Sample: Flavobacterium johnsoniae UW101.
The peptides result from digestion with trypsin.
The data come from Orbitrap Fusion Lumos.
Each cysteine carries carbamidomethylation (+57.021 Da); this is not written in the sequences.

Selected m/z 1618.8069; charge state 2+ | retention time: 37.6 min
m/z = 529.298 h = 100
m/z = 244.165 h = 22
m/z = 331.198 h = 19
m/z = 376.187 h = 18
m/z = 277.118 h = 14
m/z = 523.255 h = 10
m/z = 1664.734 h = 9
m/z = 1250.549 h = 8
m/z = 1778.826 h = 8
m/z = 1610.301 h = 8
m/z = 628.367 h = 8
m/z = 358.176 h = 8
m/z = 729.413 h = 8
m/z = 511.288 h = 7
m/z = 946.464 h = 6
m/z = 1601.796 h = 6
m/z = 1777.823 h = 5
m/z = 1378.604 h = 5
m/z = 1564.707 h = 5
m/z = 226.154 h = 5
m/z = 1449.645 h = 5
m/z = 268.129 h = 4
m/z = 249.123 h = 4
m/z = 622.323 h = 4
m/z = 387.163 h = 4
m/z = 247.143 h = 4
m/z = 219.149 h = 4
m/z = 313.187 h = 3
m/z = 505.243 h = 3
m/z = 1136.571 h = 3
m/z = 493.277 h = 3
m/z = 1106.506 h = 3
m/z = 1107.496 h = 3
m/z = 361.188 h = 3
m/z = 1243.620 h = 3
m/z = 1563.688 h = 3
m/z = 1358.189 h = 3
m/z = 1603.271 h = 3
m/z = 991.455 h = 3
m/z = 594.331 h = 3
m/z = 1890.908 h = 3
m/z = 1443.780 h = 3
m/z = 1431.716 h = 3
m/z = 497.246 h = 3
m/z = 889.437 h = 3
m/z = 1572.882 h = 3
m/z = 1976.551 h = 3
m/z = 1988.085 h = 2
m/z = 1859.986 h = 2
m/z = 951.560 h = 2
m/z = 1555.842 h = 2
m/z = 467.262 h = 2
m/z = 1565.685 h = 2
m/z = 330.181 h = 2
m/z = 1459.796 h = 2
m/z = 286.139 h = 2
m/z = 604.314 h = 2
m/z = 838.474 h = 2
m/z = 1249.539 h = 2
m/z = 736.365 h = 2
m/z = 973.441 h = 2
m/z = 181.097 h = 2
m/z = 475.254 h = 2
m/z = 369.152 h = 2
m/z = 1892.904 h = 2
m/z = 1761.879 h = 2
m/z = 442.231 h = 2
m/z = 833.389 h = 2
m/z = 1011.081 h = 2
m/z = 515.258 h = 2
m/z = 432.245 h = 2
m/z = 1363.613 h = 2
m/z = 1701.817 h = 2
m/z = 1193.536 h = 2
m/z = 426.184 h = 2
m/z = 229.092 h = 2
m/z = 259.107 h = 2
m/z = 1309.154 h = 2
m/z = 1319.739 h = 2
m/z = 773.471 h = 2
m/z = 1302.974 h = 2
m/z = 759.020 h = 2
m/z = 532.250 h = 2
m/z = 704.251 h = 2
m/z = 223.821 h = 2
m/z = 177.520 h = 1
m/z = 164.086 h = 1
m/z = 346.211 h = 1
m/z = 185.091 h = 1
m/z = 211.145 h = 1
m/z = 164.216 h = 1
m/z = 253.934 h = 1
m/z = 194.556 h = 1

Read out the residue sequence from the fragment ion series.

The neutral mass calculated from the precursor m/z 1618.8069 and charge 2+ is 3235.599 Da.

The y ions, taken from the C-terminus, build up from water plus a proton (19.018):
y2 244.165: +225.147 = tentatively K + P, order unknown
y3 331.198: +87.033 = S
y4 432.245: +101.047 = T
y5 529.298: +97.053 = P
y6 628.367: +99.069 = V
y7 729.413: +101.046 = T
y8 889.437: +160.024 = C(+57.02)
y9 946.464: +57.027 = G
y11 1193.536: +247.072 = tentatively C(+57.02) + S, order unknown
y12 1250.549: +57.013 = G
y13 1378.604: +128.055 = Q
y14 1449.645: +71.041 = A
y15 1563.688: +114.043 = N
y16 1664.734: +101.046 = T
y17 1777.823: +113.089 = L/I
y18 1890.908: +113.085 = L/I
Taking the last y ion from MH+ leaves 1345.70 = an unread stretch

b fragments, read from the N-terminus, starting with one proton (1.007):
b2 277.118: +276.111 = tentatively E + F, order unknown
b3 376.187: +99.069 = V
b4 523.255: +147.068 = F
b5 622.323: +99.068 = V
b6 736.365: +114.042 = N
b? 1136.571: +400.206 = an unread stretch
b? 1459.796: +323.225 = an unread stretch
b? 1572.882: +113.086 = L/I

Joining the ladders at b 1136.571 and y 1890.908: 210.13 = tentatively L/I + P, order unknown

So far the sequence reads [276.111 Da]VFVN[400.206 Da][210.13 Da]LLTNAQG[247.072 Da]GCTVPTS[225.147 Da], with masses in place of the unread parts. Read L as L or I.

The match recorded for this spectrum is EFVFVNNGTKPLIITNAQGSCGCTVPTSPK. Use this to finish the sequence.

276.111 = EF (calculated 276.111)
400.206 = NGTK (calculated 400.207)
210.13 = PL (calculated 210.137)
247.072 = SC[Carbamidomethyl] (calculated 247.063)
225.147 = PK (calculated 225.148)
Total: 3235.601 Da calculated, 3235.599 Da from the precursor.

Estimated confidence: almost certain, 99%
Marked peaks: 185.09 = int SP, 211.15 = int PL, 219.15 = int FV-CO, 226.15 = y2-H2O, 229.09 = int NN, 244.17 = y2, 247.14 = int FV, 249.12 = a2, 259.11 = b2-H2O, 268.13 = int PTS-H2O, 277.12 = b2, 286.14 = int PTS, 313.19 = y3-H2O, 331.20 = y3, 346.21 = int VFV, 358.18 = b3-H2O, 361.19 = int FVN, 376.19 = b3, 387.16 = int NNGT, 432.25 = y4, 493.28 = int FVFV, 505.24 = b4-H2O, 511.29 = y5-H2O, 523.26 = b4, 529.30 = y5, 594.33 = a5, 604.31 = b5-H2O, 622.32 = b5, 628.37 = y6, 729.41 = y7, 736.37 = b6, 833.39 = b7-NH3, 889.44 = y8, 946.46 = y9, 991.46 = b9-NH3, 1136.57 = b10, 1193.54 = y11, 1250.55 = y12, 1378.60 = y13, 1449.65 = y14, 1459.80 = b13, 1555.84 = b14-NH3, 1563.69 = y15, 1572.88 = b14, 1610.30 = prec-NH3++, 1664.73 = y16, 1777.82 = y17, 1778.83 = y17 iso1, 1890.91 = y18